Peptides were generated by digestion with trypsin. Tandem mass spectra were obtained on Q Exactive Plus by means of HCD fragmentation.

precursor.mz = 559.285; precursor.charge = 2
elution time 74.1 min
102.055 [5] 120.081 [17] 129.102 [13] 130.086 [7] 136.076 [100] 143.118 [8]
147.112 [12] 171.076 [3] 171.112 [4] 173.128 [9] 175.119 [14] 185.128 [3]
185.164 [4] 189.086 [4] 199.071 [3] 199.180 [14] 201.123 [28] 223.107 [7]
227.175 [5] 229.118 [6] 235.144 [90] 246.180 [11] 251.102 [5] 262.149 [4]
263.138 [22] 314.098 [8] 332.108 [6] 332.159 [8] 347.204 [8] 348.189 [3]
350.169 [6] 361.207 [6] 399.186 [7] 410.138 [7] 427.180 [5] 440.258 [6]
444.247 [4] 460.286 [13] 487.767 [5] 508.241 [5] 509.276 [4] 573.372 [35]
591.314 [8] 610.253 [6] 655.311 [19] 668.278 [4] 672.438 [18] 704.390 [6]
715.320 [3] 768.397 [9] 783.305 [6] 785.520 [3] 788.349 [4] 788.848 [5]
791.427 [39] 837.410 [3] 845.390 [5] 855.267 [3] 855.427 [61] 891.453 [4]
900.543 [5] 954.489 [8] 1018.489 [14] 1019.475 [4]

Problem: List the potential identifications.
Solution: VYSLFM(ox)DVK
Match confidence: almost certain, 99%

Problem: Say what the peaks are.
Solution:
- 120.08: F immonium
- 129.10: y1-H2O
- 130.09: y1-NH3
- 136.08: Y immonium
- 147.11: y1
- 173.13: internal-SL-CO
- 201.12: internal-SL
- 223.11: internal-YS-CO
- 235.14: a2
- 246.18: y2
- 251.10: internal-YS
- 263.14: b2
- 332.16: b3-H2O
- 348.19: internal-SLF
- 350.17: b3
- 361.21: y3
- 410.14: internal-FM(ox)D
- 444.25: y4-CH4SO
- 508.24: y4
- 591.31: y5-CH4SO
- 655.31: y5
- 768.40: y6
- 791.43: y7-CH4SO
- 837.41: y7-H2O
- 855.43: y7
- 954.49: y8-CH4SO
- 1018.49: y8

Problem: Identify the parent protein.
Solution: RuvB-like helicase (AXG93_1617s1250, A0A176W6I0), residues 426 to 434.

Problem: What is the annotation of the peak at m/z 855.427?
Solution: m/z 855.427 is due to y7, that is, the last 7 residues (SLFMDVK), charge 1+.